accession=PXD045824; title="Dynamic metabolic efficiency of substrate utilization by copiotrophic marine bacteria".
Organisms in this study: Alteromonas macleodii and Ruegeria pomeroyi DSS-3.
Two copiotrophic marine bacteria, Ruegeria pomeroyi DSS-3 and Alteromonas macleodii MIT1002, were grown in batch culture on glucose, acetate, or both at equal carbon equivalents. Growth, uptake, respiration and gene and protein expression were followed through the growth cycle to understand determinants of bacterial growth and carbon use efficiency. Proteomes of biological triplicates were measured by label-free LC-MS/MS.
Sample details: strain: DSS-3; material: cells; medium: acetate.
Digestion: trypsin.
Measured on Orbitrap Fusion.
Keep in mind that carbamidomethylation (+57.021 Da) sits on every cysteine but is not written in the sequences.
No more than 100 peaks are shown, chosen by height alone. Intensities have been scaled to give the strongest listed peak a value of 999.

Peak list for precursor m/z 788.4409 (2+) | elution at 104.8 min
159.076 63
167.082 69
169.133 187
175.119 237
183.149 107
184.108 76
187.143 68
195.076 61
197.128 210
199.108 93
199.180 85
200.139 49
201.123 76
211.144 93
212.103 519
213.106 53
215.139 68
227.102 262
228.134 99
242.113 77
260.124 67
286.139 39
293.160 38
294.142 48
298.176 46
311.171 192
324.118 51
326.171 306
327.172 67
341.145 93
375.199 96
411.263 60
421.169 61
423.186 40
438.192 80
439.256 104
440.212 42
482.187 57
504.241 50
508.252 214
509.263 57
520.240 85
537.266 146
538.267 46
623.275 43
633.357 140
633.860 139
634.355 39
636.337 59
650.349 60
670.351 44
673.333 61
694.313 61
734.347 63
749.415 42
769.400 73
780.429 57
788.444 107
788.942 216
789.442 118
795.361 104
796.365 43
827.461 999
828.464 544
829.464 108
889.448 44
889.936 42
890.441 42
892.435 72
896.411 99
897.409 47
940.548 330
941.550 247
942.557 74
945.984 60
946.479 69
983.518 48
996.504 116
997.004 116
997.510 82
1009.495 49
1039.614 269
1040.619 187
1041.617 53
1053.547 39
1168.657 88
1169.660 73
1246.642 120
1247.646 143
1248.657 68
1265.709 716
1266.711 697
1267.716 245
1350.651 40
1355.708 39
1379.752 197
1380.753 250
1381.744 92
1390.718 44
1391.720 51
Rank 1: VPNPEVLPLIEAER (99%)
Modified residues: none; Molecular formula: C71H118N18O22; Calculated monoisotopic mass: 1574.8668 Da; Explained intensity: 69%; Bonds covered: 9 of 13; Source protein: Enoyl-CoA hydratase/isomerase/3-hydroxyacyl-CoA dehydrogenase (SPO0772, Q5LVD0); Position in protein: 575-588
Ions assigned: 169.133: a2, 175.119: y1, 183.149: int(LP-CO), 184.108: int(PN-CO), 197.128: b2, 199.108: int(PE-CO), 211.144: int(LP), 212.103: int(PN), 213.106: int(PN)+i, 227.102: int(PE), 293.160: b3-H2O, 294.142: b3-NH3, 311.171: b3, 326.171: int(PEV), 327.172: int(PEV)+i, 341.145: int(NPE), 375.199: y3, 439.256: int(PEVL), 440.212: int(NPEV), 504.241: y4, 520.240: b5-NH3, 537.266: b5, 538.267: b5+i, 633.357: y11^2, 633.860: y11^2+i, 636.337: b6, 650.349: int(PNPEVL), 749.415: b7, 788.444: parent^2, 827.461: y7, 828.464: y7+i, 829.464: y7+2i, 940.548: y8, 941.550: y8+i, 942.557: y8+2i, 1039.614: y9, 1040.619: y9+i, 1041.617: y9+2i, 1168.657: y10, 1169.660: y10+i, 1265.709: y11, 1266.711: y11+i, 1267.716: y11+2i, 1379.752: y12, 1380.753: y12+i